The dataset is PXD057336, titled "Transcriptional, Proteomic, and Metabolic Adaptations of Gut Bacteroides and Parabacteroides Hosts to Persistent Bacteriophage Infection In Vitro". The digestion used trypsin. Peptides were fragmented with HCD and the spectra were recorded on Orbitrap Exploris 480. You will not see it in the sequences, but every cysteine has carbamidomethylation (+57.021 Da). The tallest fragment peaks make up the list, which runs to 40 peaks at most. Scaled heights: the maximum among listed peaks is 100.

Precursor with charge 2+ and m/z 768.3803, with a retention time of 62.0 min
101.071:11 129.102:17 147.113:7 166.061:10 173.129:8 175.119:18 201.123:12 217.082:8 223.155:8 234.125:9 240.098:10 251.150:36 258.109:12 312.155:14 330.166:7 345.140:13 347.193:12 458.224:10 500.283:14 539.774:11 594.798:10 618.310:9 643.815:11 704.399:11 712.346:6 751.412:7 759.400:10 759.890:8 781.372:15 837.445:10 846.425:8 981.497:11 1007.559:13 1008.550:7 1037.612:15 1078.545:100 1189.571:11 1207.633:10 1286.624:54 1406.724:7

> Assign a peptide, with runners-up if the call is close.
ISEQPSLYNDLEK (confidence 99%)

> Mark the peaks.
101.071 Imm-Q | 129.102 y1-H2O | 147.113 y1 | 173.129 a2 | 201.123 b2 | 312.155 b3-H2O | 330.166 b3 | 345.140 SEQ internal | 458.224 b4 | 539.774 y9++ | 594.798 y10-H2O++ | 618.310 y5 | 781.372 y6 | 981.497 y8 | 1078.545 y9 | 1189.571 y10-NH3

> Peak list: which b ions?
b2, b3 and b4.

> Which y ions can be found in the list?
y1, y5, y6, y8 and y9.